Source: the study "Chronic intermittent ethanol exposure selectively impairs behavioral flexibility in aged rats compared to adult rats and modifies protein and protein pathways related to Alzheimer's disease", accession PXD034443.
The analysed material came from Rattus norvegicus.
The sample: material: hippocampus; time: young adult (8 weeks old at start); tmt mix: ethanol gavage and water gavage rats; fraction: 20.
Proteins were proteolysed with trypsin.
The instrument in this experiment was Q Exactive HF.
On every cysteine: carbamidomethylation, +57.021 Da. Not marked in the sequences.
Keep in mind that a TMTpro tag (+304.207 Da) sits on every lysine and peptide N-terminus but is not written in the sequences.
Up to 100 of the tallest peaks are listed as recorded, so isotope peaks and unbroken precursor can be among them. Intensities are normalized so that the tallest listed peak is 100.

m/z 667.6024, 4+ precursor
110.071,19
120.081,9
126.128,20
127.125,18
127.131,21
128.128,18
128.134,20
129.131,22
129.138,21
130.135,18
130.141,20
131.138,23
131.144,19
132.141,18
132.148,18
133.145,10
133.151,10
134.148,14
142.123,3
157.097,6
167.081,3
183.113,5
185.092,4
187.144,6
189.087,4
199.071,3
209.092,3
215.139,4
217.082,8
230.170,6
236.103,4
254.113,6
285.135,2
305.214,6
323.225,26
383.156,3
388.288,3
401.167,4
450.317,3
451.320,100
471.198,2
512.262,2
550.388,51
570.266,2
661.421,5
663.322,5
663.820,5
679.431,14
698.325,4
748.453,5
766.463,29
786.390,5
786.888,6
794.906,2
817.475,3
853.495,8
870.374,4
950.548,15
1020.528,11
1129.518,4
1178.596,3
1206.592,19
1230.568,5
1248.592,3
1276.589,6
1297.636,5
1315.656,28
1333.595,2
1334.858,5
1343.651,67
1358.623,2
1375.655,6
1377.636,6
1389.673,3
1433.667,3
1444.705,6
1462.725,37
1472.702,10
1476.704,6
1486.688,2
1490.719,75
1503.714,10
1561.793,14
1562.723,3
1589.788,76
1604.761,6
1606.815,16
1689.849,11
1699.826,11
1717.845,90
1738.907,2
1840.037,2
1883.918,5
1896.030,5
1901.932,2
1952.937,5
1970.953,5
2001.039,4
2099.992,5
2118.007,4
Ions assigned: y_1+ at 451.320, b_13+ at 1717.845, b_12+ at 1589.788, b_11+ at 1490.719, b_10+ at 1343.651, y_2+ at 550.388, a_11+ at 1462.725, y_4+ at 766.463, a_10+ at 1315.656, tag reporter at 131.138, tag reporter at 129.131, tag reporter at 129.138, tag reporter at 127.131, tag reporter at 126.128, tag reporter at 128.134, tag reporter at 130.141, imm H at 110.071, tag reporter at 131.144, b_9+ at 1206.592, tag reporter at 128.128, tag reporter at 132.148, tag reporter at 130.135, tag reporter at 127.125, tag reporter at 132.141, y_6+ at 950.548, a_12+ at 1561.793, tag reporter at 134.148, y_3+ at 679.431, b_13-H2O+ at 1699.826, a_13+ at 1689.849, b_7+ at 1020.528, tag reporter at 133.145, b_11-H2O+ at 1472.702, tag reporter at 133.151, imm F at 120.081, y_5+ at 853.495, SE internal at 217.082, PS-CO internal at 157.097, b_12-NH3++ at 786.888, intact tag at 305.214, b_16-H2O+ at 1970.953, b_15-H2O+ at 1883.918, b_10-H2O++ at 663.322, b_10-H2O++ M+1 at 663.820, y_4-H2O+ at 748.453, b_17-H2O+ at 2099.992, b_12-H2O++ at 786.390, y_3-H2O+ at 661.421, PS internal at 185.092, SE-CO internal at 189.087, b_17+ at 2118.007, PSSE internal at 401.167, PS-H2O internal at 167.081, a_9+ at 1178.596, SE-H2O internal at 199.071, GEHF internal at 471.198, b_15+ at 1901.932, HF internal at 285.135, HFVQ internal at 512.262
Possible peptides:
1. LTNSQGDGEHFVQPSSEVK: secure, 99%
Theoretical neutral mass: 2666.3797 Da
Bond coverage: 11 of 18
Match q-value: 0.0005
Protein's organism: Rattus norvegicus
Residues the ladder does not order: L1-D7, G8-E9